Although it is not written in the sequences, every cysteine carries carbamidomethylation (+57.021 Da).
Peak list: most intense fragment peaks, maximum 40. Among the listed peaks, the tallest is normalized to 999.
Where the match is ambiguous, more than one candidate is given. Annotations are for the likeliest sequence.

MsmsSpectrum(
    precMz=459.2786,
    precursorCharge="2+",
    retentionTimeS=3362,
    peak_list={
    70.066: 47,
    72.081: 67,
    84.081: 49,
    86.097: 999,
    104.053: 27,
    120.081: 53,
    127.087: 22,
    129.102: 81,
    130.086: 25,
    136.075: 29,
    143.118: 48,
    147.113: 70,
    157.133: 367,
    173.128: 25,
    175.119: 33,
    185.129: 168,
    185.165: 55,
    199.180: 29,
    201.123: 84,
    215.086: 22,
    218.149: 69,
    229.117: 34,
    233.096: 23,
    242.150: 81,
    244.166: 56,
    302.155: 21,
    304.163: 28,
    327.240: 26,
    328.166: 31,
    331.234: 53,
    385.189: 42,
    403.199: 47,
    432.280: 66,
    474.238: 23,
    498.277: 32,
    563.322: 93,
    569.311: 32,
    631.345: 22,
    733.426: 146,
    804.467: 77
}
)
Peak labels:
ion	m/z
imm(L/I)	86.097
a2	157.133
b2	185.129
y7	733.426
y5	563.322
y2-NH3	201.123
b3	242.150
y1-H2O	129.102
y8	804.467
y1	147.113
y2	218.149
y4	432.280
y3	331.234
imm(K-NH3)	84.081
int(GIMT)	403.199
b6-H2O	569.311
imm(M)	104.053
y1-NH3	130.086
int(MT)	233.096
int(MT-H2O)	215.086
int(GIM)	302.155
Match: LAGIMTLAK
How sure: 99%
Other contenders: n/a
Molecular formula: C41H76N10O11S
Intensity explained: 79%
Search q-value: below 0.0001
Organism: Dreissena polymorpha
Order not fixed by the main ion series: none

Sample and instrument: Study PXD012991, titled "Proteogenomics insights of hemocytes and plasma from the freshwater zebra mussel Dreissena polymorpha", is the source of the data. Organism: Dreissena polymorpha. Proteins were digested with trypsin. The peptides were measured on Q Exactive.